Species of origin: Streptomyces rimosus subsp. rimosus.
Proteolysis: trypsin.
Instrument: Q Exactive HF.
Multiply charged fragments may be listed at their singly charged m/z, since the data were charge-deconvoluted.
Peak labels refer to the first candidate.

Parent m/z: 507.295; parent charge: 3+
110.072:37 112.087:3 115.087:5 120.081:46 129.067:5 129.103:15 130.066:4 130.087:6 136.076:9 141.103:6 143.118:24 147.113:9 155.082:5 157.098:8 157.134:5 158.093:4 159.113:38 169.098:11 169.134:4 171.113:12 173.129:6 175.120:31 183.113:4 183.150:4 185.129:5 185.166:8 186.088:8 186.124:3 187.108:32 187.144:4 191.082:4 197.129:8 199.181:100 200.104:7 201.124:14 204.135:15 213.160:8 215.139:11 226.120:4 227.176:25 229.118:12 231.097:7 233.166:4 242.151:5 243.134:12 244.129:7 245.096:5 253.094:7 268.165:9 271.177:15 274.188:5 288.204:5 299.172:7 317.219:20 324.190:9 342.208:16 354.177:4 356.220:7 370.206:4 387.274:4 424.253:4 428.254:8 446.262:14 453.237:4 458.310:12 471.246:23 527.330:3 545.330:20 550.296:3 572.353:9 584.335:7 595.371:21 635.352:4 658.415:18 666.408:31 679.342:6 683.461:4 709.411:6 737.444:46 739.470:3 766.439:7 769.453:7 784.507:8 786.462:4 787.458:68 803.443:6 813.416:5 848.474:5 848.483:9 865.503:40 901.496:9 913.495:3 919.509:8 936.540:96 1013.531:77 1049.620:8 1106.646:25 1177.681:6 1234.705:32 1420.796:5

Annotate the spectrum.
m/z 110.072: immonium H
m/z 112.087: immonium R-NH3
m/z 158.093: y1-NH3
m/z 159.113: a2
m/z 169.098: b2-H2O
m/z 175.120: y1
m/z 186.088: internal GAG
m/z 187.108: b2
m/z 226.120: internal SVG-H2O
m/z 242.151: internal AGI
m/z 244.129: internal SVG
m/z 268.165: b3-H2O
m/z 274.188: y2
m/z 299.172: internal GAGI
m/z 387.274: y3
m/z 458.310: y4
m/z 595.371: y5
m/z 666.408: y6
m/z 737.444: y7
m/z 848.474: y8-NH3
m/z 865.503: y8
m/z 919.509: y9-NH3
m/z 936.540: y9
m/z 1049.620: y10
m/z 1106.646: y11
m/z 1177.681: y12
m/z 1234.705: y13
m/z 1420.796: y15

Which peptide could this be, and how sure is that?
  VSVGAGIAQAAHALVR | 99%